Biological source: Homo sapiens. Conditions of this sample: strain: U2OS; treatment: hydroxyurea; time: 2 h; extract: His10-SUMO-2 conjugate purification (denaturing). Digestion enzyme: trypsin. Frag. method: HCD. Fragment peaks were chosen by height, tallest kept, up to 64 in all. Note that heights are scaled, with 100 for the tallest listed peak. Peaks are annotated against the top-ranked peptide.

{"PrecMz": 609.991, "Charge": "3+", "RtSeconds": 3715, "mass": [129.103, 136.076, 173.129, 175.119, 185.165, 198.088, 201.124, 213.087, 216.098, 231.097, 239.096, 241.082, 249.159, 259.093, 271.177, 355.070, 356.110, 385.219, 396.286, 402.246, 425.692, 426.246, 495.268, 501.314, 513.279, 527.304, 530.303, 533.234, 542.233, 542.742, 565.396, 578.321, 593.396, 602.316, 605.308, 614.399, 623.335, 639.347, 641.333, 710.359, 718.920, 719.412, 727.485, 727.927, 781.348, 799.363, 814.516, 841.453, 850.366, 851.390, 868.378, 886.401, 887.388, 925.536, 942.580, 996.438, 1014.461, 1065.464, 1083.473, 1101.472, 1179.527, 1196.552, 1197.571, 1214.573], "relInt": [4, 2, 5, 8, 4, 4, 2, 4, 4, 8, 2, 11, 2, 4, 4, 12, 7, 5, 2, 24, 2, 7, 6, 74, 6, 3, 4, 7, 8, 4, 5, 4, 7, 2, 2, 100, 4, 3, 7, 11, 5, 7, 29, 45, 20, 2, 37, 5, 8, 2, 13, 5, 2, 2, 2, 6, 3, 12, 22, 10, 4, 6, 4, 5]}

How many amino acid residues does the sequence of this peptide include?
Peptide length = 16 residues.

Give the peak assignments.
y1 +R (175.12); y3 +NL (402.25); y4 +V (501.31); y5 +L (614.40); y6 +L (727.49); y7 +S (814.52); y8 +Q (942.58); y13++ (727.93); b2 +EE (259.09); b7 (799.36); b8 +S (886.40); b9 +Q (1014.46); b10 +S (1101.47); b11 +L (1214.57); y2-NH3 (271.18); y3-NH3 (385.22); y8-NH3 (925.54); y13-H2O++ (718.92); y13-NH3++ (719.41); y15-NH3++ (841.45); b2-H2O (241.08); b3-H2O (356.11); b7-H2O (781.35); b8-H2O (868.38); b9-H2O (996.44); b10-H2O (1083.47); b10-H2O++ (542.23); b11-H2O (1196.55); a2 (231.10); int SL-CO (173.13); int SQ-H2O (198.09); int SL (201.12); int DP (213.09); int SQ (216.10); int PRTA (426.25); int PRTAS (513.28); int PRTASQ (641.33)

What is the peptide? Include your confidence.
EEDPRTASQSLLVNLR 99%

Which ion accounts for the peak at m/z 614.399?
The m/z 614.399 peak is y5, meaning the last 5 residues (LVNLR), charge 1+.